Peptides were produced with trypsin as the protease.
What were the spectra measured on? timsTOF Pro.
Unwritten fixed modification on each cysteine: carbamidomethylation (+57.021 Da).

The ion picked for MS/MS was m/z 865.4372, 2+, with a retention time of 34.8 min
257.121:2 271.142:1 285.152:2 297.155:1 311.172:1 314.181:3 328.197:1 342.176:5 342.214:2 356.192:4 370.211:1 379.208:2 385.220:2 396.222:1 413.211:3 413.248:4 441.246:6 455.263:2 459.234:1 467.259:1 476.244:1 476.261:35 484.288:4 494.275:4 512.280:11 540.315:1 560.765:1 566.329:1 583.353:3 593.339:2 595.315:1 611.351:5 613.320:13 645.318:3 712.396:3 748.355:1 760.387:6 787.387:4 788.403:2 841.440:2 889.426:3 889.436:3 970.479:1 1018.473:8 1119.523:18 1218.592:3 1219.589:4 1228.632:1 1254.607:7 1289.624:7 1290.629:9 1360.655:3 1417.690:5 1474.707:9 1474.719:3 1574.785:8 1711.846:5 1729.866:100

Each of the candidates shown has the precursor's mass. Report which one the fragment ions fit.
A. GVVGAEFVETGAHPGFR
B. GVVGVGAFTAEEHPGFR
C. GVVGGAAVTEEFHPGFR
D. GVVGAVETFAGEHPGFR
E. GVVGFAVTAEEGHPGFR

Best fit: C
Matched b and y ions per candidate: 7 for A, 8 for B, 22 for C, 7 for D and 7 for E.

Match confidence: very high, 99%
Assigned peaks: y(3) = 379.208, y(4) = 476.261, y(5) = 613.320, y(6) = 760.387, y(7) = 889.436, y(8) = 1018.473, y(9) = 1119.523, y(10) = 1218.592, y(11) = 1289.624, y(11)++ = 645.318, y(12) = 1360.655, y(13) = 1417.690, y(14) = 1474.707, y(15)++ = 787.387, b(5) = 370.211, b(6) = 441.246, b(7) = 512.280, b(8) = 611.351, b(9) = 712.396, b(10) = 841.440, b(11) = 970.479, b(13) = 1254.607, y(4)-NH3 = 459.234, b(7)-H2O = 494.275, b(8)-H2O = 593.339, a(5) = 342.214, a(6) = 413.248, a(7) = 484.288, a(8) = 583.353, p = 1729.866, y(10) M+1 = 1219.589, y(11) M+1 = 1290.629